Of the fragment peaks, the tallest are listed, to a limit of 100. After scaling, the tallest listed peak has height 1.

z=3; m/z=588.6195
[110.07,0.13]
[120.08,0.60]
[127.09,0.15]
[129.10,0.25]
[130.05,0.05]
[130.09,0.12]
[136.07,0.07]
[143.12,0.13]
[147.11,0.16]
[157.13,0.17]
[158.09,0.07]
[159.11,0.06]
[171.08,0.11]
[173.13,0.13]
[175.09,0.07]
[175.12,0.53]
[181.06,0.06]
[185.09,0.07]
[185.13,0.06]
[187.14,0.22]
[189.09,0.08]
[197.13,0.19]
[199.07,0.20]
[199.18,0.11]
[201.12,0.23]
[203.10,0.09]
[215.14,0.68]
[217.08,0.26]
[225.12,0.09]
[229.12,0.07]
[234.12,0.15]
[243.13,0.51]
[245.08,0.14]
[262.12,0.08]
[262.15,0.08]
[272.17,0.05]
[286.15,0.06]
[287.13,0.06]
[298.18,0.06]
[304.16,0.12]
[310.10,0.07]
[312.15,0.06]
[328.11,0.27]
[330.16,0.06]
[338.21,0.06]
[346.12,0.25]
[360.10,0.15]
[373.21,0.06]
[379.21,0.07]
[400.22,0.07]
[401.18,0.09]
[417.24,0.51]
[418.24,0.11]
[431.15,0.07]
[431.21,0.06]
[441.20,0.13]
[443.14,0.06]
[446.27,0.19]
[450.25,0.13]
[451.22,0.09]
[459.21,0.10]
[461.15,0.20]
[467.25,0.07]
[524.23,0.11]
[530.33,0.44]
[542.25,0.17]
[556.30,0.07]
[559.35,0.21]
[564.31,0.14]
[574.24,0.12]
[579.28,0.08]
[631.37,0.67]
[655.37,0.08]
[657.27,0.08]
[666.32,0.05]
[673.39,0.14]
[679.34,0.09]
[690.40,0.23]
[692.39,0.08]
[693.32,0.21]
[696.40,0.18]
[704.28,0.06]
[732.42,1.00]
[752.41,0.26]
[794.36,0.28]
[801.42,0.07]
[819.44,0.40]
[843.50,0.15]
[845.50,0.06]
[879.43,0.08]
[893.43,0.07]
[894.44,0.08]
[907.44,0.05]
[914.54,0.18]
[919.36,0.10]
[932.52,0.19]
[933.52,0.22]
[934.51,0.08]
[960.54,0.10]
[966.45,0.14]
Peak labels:
175.12: y1+
304.16: y2+
417.24: y3+
530.33: y4+
631.37: y5+
732.42: y6+
845.50: y7+
960.54: y8+
217.08: b2+
346.12: b3+
459.21: b4+
919.36: b8+
158.09: y1-NH3+
286.15: y2-H2O+
287.13: y2-NH3+
400.22: y3-NH3+
199.07: b2-H2O+
328.11: b3-H2O+
441.20: b4-H2O+
542.25: b5-H2O+
657.27: b6-H2O+
189.09: a2+
431.21: a4+
312.15: int. SEL-H2O
330.16: int. SEL
360.10: int. DED
461.15: int. TDED
Best match: ESELTDEDITTILER, confident, 99%
Mods: none; Chemical formula: C73H122N18O32; Monoisotopic mass: 1762.8473 Da; Share of listed intensity explained: 36%; Cleavages seen: 11 of 14; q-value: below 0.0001; Taxon: Homo sapiens; Neutral mass: 1762.837 Da; Order not fixed by the main ion series: E1-S2, T5-E7
Probable co-eluting peptide: ELIEMLAISR/2 at m/z 587.83, with b2+ 243.13, y2+ 262.15, y4+ 446.27, y5+ 559.35, y7+ 819.44, y8+ 932.52

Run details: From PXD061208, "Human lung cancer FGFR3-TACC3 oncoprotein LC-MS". Source organism: Homo sapiens. Recorded for this sample: strain: A549; material: cell lysate immunoprecipitate; extract: anti-FLAG immunoprecipitation. The proteins were cleaved with trypsin. Measured on Orbitrap Exploris 480 (HCD).